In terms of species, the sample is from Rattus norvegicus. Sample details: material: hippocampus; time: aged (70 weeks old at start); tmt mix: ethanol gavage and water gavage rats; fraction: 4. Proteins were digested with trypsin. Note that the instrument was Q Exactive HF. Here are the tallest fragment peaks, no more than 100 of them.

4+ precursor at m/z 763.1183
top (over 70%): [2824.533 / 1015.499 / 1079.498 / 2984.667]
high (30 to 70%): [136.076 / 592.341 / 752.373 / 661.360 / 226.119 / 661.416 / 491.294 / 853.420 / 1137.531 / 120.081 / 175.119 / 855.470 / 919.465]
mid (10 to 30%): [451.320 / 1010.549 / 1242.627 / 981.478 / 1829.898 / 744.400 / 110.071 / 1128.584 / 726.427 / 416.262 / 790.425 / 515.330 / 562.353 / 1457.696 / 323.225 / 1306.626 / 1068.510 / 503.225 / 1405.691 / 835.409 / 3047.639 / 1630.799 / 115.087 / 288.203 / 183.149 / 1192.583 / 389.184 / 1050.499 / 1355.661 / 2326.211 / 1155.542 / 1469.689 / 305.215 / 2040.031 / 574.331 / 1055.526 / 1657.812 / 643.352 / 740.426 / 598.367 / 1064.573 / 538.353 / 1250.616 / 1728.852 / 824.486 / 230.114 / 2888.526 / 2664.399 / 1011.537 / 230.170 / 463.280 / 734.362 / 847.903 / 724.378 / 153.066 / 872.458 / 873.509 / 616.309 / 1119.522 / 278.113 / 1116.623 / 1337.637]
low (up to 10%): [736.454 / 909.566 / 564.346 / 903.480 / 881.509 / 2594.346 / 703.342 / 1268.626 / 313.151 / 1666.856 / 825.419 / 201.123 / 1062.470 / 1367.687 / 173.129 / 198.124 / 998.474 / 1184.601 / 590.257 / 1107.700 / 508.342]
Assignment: [TMTpro]-WTC[Carbamidomethyl]TQSSISPQYNIC[Carbamidomethyl]EQM[Oxidation]VQIR
Confidence: 99%
Molecular formula: C123[13C]7H206N34[15N]2O42S3; Calculated monoisotopic mass: 3048.4428 Da; Error: +0.4 ppm; Intensity explained: 52%; Backbone bonds with an ion: 19 of 21; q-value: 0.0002; Protein match: Cytoplasmic FMR1-interacting protein (Cyfip2, A0A0G2JT63); Position in protein: 332-353; Species: Rattus norvegicus
Annotated peaks:
| m/z | ion |
|---|---|
| 136.076 | imm. Y |
| 175.119 | y1 |
| 288.203 | y2 |
| 305.215 | whole tag |
| 313.151 | SPQ internal |
| 389.184 | PQY internal |
| 416.262 | y3 |
| 491.294 | b1 |
| 503.225 | PQYN internal |
| 515.330 | y4 |
| 564.346 | a2 |
| 574.331 | b2-H2O |
| 592.341 | b2 |
| 598.367 | y5-CH4SO |
| 616.309 | PQYNI internal |
| 724.378 | a3 |
| 726.427 | y6-CH4SO |
| 734.362 | b3-H2O |
| 752.373 | b3 |
| 790.425 | y6 |
| 825.419 | a4 |
| 835.409 | b4-H2O |
| 847.903 | y13²⁺ |
| 853.420 | b4 |
| 855.470 | y7-CH4SO |
| 919.465 | y7 |
| 981.478 | b5 |
| 1015.499 | y8-CH4SO |
| 1050.499 | b6-H2O |
| 1062.470 | y8-NH3 |
| 1068.510 | b6 |
| 1079.498 | y8 |
| 1128.584 | y9-CH4SO |
| 1137.531 | b7-H2O |
| 1155.542 | b7 |
| 1192.583 | y9 |
| 1242.627 | y10-CH4SO |
| 1250.616 | b8-H2O |
| 1268.626 | b8 |
| 1306.626 | y10 |
| 1337.637 | b9-H2O |
| 1355.661 | b9 |
| 1405.691 | y11-CH4SO |
| 1469.689 | y11 |
| 1630.799 | y13-CH4SO |